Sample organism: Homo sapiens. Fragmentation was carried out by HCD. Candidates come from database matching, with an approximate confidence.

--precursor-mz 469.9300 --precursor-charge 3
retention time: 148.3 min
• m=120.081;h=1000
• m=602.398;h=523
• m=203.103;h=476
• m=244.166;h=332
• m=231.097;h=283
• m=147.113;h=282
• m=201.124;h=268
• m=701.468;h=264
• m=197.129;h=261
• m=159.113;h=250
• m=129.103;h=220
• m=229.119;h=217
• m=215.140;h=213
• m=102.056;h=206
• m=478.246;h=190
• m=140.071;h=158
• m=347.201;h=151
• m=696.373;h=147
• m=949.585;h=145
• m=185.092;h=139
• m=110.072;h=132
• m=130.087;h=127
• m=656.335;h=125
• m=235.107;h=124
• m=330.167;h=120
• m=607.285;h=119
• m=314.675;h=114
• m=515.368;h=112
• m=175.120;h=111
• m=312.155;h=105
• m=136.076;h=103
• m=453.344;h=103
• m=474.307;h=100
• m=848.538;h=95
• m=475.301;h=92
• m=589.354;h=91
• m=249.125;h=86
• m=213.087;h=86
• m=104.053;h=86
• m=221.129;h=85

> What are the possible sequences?
TEVETFVSLVRK - strong, 90%

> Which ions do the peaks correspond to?
147.113 -> y1 | 515.368 -> y4 | 602.398 -> y5 | 701.468 -> y6 | 848.538 -> y7 | 949.585 -> y8 | 475.301 -> y8^2 | 589.354 -> y10^2 | 231.097 -> b2 | 330.167 -> b3 | 129.103 -> y1-H2O | 130.087 -> y1-NH3 | 213.087 -> b2-H2O | 312.155 -> b3-H2O | 203.103 -> a2 | 201.124 -> SL internal | 221.129 -> TF-CO internal | 229.119 -> EV internal | 249.125 -> TF internal | 102.056 -> immonium E | 120.081 -> immonium F

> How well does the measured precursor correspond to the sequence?
Calculation gives m/z 469.9329, hence an error of -6.2 ppm.

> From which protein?
Inositol 1,4,5-trisphosphate-gated calcium channel ITPR3 (ITPR3, Q14573), residues 613 to 624.